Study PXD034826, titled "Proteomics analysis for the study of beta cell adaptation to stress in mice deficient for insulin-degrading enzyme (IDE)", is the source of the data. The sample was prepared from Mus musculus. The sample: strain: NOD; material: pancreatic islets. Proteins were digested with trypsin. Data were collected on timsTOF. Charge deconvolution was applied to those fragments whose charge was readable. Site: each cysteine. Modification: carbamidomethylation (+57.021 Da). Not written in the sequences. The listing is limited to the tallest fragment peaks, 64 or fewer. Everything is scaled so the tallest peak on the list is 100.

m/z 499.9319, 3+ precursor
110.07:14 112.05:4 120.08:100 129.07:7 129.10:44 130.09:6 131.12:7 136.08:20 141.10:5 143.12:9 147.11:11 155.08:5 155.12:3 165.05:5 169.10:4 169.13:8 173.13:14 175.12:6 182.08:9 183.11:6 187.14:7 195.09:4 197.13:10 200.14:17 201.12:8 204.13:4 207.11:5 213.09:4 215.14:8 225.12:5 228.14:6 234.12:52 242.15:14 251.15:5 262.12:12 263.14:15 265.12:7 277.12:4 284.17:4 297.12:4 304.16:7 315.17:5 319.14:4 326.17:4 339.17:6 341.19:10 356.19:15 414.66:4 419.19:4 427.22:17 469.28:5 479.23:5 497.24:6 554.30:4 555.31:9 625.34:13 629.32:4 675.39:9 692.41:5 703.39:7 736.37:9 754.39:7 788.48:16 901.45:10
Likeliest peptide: GQGILDPMAQKPSR
How sure: 0.55
Other candidates: something unlisted, probability 0.45
Fragment matches:
mz,ion
175.12,y1
339.17,b4-NH3
341.19,y3-H2O
356.19,b4
469.28,b5